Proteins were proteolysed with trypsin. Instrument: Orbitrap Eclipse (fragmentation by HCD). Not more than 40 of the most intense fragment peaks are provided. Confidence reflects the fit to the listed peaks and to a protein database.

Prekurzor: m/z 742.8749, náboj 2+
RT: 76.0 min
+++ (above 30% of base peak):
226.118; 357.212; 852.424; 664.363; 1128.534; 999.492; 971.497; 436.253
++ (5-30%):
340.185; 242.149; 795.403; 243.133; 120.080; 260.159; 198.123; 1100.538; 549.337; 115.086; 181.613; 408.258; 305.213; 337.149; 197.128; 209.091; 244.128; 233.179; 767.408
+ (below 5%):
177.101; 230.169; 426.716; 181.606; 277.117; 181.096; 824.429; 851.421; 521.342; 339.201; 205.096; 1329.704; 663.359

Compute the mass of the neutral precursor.
A neutral mass of 1483.735 Da follows from (m/z − 1.00728) × 2.

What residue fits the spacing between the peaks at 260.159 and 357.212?
The two peaks differ by 97.053; this matches proline (P), residue mass 97.053.

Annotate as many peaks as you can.
y2 +QI (260.159), y3 +P (357.212), b1 +(tmtpro)-M (436.253), b2 +L (549.337), b3 +D (664.363), b4 +M (795.403), b5 +G (852.424), b6 +F (999.492), b7 +E (1128.534), y2-H2O (242.149), y2-NH3 (243.133), y3-H2O (339.201), y3-NH3 (340.185), a1 (408.258), a2 (521.342), a4 (767.408), a5 (824.429), a6 (971.497), a7 (1100.538), int GF-CO (177.101), int PQ-CO (198.123), int GF (205.096), int PQ (226.118), int FE (277.117), imm(F) (120.080), whole tag (305.213)

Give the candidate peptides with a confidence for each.
1. (tmtpro)-MLDMGFEPQI (confident)

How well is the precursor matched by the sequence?
The computed m/z is 742.8761; the error is therefore -1.6 ppm.